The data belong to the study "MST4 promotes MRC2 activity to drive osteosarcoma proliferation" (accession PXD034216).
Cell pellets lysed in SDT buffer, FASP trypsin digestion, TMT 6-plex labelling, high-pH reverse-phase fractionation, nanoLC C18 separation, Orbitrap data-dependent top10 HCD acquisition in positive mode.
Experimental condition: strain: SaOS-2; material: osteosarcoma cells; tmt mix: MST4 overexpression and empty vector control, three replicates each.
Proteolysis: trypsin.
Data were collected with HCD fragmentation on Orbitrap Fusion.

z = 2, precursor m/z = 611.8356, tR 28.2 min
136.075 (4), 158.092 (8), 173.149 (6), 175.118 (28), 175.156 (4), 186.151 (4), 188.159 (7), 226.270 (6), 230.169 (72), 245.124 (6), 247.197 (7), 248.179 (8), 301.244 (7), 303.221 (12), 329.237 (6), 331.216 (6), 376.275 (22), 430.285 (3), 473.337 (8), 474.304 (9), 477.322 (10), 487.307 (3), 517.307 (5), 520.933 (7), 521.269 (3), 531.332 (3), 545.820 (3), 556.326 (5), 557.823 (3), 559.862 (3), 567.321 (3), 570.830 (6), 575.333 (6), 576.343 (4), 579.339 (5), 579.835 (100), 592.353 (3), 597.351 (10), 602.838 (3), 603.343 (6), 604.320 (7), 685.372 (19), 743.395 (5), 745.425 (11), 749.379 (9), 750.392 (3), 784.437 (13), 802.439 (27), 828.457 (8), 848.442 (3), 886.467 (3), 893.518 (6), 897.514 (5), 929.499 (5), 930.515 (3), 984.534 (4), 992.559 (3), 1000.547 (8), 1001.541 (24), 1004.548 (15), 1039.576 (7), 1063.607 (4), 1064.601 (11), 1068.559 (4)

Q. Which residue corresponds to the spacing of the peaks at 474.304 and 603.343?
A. Peak-to-peak difference 129.039; matches glutamate (E), residue mass 129.043.

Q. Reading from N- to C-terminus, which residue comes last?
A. Residue: arginine (R).

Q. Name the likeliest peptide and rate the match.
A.
#1 (tmt)-TM(ox)AAEVLSR - 0.99

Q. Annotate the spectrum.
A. y1-NH3 (158.092), y1 (175.118), whole tag (230.169), y2-NH3 (245.124), a1 (303.221), b1 (331.216), y4 (474.304), b4-CH4SO (556.326), precursor-CH4SO++ (579.835), precursor-H2O++ (602.838), y5 (603.343), b5-CH4SO (685.372), y7 (745.425), b5 (749.379), b6-CH4SO (784.437), y8-CH4SO (828.457), b6 (848.442)